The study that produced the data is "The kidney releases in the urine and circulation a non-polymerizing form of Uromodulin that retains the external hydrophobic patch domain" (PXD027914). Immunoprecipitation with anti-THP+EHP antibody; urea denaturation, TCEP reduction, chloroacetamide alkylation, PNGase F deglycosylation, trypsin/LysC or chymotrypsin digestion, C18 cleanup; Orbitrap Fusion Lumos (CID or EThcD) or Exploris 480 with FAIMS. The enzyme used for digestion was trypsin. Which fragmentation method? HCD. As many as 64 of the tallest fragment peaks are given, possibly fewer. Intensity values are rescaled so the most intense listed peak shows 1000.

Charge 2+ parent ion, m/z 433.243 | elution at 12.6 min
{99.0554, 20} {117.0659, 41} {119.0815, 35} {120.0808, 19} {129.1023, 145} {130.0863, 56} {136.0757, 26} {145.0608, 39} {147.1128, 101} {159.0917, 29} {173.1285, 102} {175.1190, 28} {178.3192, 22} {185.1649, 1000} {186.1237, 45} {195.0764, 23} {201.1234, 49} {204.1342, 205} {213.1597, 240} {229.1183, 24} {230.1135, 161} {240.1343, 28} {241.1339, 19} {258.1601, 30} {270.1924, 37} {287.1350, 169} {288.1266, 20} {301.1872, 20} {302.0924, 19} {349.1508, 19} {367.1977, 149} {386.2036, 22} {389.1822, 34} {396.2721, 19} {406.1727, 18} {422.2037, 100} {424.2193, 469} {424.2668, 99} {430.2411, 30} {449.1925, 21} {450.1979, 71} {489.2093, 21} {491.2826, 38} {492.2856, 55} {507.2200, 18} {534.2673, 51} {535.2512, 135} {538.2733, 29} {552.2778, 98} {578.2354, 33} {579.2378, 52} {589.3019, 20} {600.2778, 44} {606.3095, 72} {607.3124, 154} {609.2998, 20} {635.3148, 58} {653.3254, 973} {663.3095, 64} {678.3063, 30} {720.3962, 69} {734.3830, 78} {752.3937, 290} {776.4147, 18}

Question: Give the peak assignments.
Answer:
ion	m/z
y1	147.1128
y2	204.1342
y3	367.1977
y4	424.2193
y5	552.2778
y6	653.3254
y7	752.3937
b2	213.1597
y1-H2O	129.1023
y1-NH3	130.0863
y2-H2O	186.1237
y5-NH3	535.2512
y6-H2O	635.3148
y7-H2O	734.3830
a2	185.1649
internal-VT-CO	173.1285
internal-VT	201.1234
internal-TQ	230.1135
internal-TQG	287.1350
internal-QGY	349.1508
internal-VTQG	386.2036
internal-QGYG	406.1727
internal-TQGY	450.1979
Y immonium	136.0757

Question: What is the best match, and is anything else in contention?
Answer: IVTQGYGK
Confidence in the match: 99%

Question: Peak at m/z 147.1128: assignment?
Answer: At m/z 147.1128: y1, corresponding to the last residue (K), charge 1+.

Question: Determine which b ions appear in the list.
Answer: b2.

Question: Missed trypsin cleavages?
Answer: The peptide contains none.